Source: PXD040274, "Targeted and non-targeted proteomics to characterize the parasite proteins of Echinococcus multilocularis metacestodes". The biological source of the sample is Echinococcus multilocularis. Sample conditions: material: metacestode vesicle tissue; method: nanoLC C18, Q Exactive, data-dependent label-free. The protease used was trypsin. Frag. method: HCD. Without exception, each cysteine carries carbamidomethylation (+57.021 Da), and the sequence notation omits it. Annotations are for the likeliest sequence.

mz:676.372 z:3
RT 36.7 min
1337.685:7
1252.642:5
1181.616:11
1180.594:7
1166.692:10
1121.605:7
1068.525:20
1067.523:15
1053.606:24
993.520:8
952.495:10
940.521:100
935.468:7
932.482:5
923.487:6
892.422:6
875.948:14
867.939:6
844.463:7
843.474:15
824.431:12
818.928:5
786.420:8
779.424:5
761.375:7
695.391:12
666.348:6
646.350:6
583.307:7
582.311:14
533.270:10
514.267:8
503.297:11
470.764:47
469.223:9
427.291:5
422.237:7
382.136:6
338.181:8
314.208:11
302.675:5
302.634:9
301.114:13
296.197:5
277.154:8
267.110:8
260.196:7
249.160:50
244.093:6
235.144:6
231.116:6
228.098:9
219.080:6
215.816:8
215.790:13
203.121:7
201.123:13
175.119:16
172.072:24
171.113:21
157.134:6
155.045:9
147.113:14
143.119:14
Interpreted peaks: y1 (175.119), y4 (503.297), y7 (843.474), y7++ (422.237), y8 (940.521), y8++ (470.764), y9 (1053.606), y10 (1166.692), b2 (172.072), y8-NH3 (923.487), b2-NH3 (155.045), int. ISL-H2O (296.197), int. ISL (314.208), int. ISLI (427.291)
Proposed sequence: GNGTSMISLIIPPKDQVTR
Conf.: 90%
Chemical formula: C87H151N25O28S; Intensity explained: 37%; Bonds covered: 7 of 18; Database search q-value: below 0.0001
Probably co-isolated: VALDQEILMYR (2+), giving b2 (171.113), y2 (338.181), y3 (469.223), y4 (582.311), y5 (695.391), y6 (824.431), y7 (952.495), y8 (1067.523)